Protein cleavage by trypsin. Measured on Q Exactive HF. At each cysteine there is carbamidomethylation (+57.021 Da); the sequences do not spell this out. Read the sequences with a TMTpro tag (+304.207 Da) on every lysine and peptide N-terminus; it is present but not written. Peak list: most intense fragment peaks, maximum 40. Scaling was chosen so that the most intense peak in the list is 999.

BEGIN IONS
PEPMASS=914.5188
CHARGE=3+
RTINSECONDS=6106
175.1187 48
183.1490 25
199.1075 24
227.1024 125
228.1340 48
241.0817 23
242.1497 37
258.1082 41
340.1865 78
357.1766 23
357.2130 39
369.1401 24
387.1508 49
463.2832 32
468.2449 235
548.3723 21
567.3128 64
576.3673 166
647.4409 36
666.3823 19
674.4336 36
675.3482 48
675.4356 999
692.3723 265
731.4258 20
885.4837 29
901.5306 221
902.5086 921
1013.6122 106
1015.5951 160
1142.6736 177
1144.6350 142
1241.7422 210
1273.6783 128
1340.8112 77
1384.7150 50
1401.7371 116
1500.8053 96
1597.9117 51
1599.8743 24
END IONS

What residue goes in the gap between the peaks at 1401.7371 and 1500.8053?
That is a gap of 99.0682, so it matches valine (V) (residue mass 99.0684).

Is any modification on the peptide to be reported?
No, nothing to report.

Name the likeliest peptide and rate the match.
GTIVPELQVVQEEIPIPSSFVR
Certainty: 0.99
Also possible: none in contention

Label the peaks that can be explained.
175.1187 = y1, 199.1075 = internal-PE-CO, 227.1024 = internal-PE, 228.1340 = internal-QV, 242.1497 = internal-LQ, 258.1082 = internal-QE, 340.1865 = internal-PEL, 357.1766 = internal-VQE, 369.1401 = internal-QEE-H2O, 387.1508 = internal-QEE, 463.2832 = b2, 468.2449 = internal-PELQ, 548.3723 = a3, 567.3128 = internal-PELQV, 576.3673 = b3, 647.4409 = a4, 666.3823 = internal-PELQVV, 675.3482 = y6-NH3, 675.4356 = b4, 692.3723 = y6, 885.4837 = y8-NH3, 901.5306 = b6, 902.5086 = y8, 1015.5951 = y9, 1142.6736 = b8, 1144.6350 = y10, 1241.7422 = b9, 1273.6783 = y11, 1340.8112 = b10, 1384.7150 = y12-NH3, 1401.7371 = y12, 1500.8053 = y13, 1597.9117 = b12, 1599.8743 = y14

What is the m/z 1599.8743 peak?
m/z 1599.8743 represents y14, namely the last 14 residues (VVQEEIPIPSSFVR), charge 1+.

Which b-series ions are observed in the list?
b2, b3, b4, b6, b8, b9, b10 and b12.

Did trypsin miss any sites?
No.